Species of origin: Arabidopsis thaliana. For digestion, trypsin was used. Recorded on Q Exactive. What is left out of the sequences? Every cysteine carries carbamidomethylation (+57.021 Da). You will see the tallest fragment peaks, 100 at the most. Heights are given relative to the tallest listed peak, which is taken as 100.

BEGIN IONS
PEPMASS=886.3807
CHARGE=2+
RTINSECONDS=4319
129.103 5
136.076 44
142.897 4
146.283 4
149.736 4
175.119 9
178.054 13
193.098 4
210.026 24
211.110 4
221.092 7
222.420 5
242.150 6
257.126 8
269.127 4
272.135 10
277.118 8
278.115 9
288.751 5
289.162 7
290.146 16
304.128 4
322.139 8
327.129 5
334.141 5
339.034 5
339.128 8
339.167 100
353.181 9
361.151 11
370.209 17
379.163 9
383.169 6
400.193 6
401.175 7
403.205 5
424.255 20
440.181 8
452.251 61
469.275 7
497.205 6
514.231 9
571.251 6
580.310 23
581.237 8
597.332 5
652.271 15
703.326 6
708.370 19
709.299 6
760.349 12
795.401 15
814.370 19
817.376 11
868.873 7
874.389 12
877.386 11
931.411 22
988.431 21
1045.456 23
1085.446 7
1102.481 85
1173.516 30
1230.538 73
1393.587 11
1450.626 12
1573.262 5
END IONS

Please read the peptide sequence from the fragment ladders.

With m/z 886.3807 and charge 2+, the precursor has a neutral mass of 1770.747 Da.

y ladder, read from the C-terminal end, beginning with water plus a proton (19.018):
y1 175.119: +156.101 = R
y2 289.162: +114.043 = N
y3 403.205: +114.043 = N
y 703.326: +300.121 = possibly H + Y, or N + W (order not shown)
y 760.349: +57.023 = G
y 817.376: +57.027 = G
y 874.389: +57.013 = G
y 931.411: +57.022 = G
y 988.431: +57.020 = G
y 1045.456: +57.025 = G
y 1102.481: +57.025 = G
y 1173.516: +71.035 = A
y 1230.538: +57.022 = G
y 1393.587: +163.049 = Y
y 1450.626: +57.039 = G
MH+ exceeds the last y ion by 321.13, corresponding to an unread stretch

b series read N-terminus first; origin at a proton (1.007):
b 322.139: +321.132 = an unread stretch
b 379.163: +57.024 = G

Result: [321.132]GYGAGGGGGGG[300.121]NNR, incomplete where a mass is shown.

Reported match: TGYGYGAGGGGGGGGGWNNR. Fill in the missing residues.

- TGY: calculated 321.132, observed 321.132
- GGW: calculated 300.122, observed 300.121
The whole peptide comes to 1770.746 Da, against 1770.747 measured.

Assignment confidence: very high
Fragment matches: 1102.481 y13 | 1230.538 y15 | 136.076 imm. Y | 1173.516 y14 | 1045.456 y12 | 931.411 y10 | 988.431 y11 | 652.271 b7-18 | 760.349 y7 | 874.389 y9 | 1450.626 y17 | 817.376 y8 | 1393.587 y16 | 877.386 precursor-18^2 | 361.151 b4-18 | 272.135 y2-17 | 175.119 y1 | 278.115 internal-GYG | 379.163 b4 | 581.237 b6-18 | 322.139 b3 | 221.092 internal-GY | 1085.446 y13-17 | 289.162 y2 | 703.326 y6 | 709.299 b8-18 | 403.205 y3 | 304.128 b3-18 | 193.098 internal-GY-28